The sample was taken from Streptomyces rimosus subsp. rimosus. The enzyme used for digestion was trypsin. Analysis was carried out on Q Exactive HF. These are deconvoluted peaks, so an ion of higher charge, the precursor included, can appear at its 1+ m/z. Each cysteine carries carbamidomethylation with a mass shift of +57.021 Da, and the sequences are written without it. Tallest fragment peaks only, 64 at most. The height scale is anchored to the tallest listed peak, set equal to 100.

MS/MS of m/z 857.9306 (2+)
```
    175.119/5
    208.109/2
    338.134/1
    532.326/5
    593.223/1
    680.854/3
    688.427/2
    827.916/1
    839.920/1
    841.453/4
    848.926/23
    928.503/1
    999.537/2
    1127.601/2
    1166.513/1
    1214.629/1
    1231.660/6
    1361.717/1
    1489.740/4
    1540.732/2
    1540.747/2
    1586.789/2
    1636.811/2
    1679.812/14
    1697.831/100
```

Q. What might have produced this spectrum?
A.
1. QPEESGAAQERPLFR, 99%

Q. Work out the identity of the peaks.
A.
- 175.12: y1
- 208.11: b2-H2O
- 338.13: b3-NH3
- 532.33: y4
- 680.85: y12^2
- 688.43: y5
- 848.93: prec-H2O^2
- 928.50: y7-NH3
- 999.54: y8-NH3
- 1127.60: y10-NH3
- 1166.51: b11-NH3
- 1214.63: y11-NH3
- 1231.66: y11
- 1489.74: y13
- 1540.73: b14
- 1586.79: y14

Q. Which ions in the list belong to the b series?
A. b14.

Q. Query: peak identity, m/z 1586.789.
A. The peak at m/z 1586.789 comes from y14, that is, the last 14 residues (PEESGAAQERPLFR), charge 1+.

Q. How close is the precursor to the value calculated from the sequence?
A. Theory gives m/z 857.9290; the error is then +1.9 ppm.

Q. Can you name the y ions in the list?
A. y1, y4, y5, y11, y12, y13 and y14.